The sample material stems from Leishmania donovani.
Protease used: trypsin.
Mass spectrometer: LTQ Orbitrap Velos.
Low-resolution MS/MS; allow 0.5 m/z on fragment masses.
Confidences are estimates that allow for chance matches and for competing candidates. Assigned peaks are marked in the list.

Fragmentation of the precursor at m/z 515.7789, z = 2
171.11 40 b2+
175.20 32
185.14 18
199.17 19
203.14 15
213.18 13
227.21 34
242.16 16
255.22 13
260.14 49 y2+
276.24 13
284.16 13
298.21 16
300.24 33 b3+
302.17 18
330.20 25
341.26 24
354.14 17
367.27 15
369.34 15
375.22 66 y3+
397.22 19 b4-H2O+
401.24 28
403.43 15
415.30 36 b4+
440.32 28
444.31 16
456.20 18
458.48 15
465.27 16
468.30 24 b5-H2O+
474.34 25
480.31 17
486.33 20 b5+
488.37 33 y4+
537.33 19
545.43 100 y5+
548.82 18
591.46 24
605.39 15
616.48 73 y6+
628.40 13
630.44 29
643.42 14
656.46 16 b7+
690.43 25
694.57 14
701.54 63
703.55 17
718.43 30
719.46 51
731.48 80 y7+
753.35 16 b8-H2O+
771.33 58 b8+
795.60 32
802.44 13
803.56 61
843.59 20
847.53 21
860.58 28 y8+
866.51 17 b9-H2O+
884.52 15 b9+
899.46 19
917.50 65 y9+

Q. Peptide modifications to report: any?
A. Nope.

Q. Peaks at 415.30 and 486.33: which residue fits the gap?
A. They sit 71.03 apart, and that matches alanine (A) (residue mass 71.04).

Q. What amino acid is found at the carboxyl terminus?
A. K, that is, lysine.

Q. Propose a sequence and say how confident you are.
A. LGEDAGIDIK (prob. 99%)

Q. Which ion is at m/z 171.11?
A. The identity of the m/z 171.11 peak is b2+: the first 2 residues (LG), charge 1+.

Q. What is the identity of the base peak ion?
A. m/z 545.43 is assigned as y5+, that is, the last 5 residues (GIDIK), charge 1+.